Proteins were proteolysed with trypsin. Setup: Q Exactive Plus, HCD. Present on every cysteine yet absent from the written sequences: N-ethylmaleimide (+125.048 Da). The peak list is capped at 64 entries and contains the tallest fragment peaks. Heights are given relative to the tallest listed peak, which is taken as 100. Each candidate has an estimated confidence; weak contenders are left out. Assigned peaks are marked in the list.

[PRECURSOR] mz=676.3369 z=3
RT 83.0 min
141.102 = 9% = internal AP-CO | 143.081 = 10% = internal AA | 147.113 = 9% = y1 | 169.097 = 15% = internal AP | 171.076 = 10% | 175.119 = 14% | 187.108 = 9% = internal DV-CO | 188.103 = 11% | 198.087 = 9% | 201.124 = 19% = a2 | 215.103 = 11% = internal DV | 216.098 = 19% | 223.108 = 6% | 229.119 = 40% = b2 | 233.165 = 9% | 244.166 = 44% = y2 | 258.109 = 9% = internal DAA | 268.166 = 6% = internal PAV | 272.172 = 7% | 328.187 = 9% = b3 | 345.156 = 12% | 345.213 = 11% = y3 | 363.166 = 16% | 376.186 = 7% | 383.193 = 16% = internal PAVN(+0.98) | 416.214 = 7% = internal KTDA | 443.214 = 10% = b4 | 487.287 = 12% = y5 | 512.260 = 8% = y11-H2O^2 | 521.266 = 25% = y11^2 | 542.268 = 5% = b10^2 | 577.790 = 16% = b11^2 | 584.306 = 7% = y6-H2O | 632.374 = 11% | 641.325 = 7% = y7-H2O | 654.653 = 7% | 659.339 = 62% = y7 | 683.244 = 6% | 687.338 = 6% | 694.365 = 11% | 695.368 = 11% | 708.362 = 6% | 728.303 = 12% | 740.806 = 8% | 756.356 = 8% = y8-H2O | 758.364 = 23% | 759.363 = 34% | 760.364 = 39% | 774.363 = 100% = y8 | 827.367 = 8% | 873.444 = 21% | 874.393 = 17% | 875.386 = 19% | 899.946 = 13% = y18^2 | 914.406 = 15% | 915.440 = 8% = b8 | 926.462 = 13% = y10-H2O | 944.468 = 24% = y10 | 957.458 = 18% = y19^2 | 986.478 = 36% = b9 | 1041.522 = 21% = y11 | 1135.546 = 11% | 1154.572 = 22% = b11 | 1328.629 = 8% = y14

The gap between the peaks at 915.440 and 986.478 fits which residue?
A residue mass of 71.037, that of alanine (A), matches the observed gap of 71.038.

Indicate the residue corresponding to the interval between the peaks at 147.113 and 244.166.
The match is proline (P): gap 97.053, residue mass 97.053.

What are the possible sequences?
IDVDQKTDAPAVN(+0.98)GDAATPK
Chance of being right: 99%
Lower-ranked matches: nothing close

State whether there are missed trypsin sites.
1: after K6.

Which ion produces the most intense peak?
The peak at m/z 774.363 is assigned to y8, which represents the last 8 residues (NGDAATPK), charge 1+.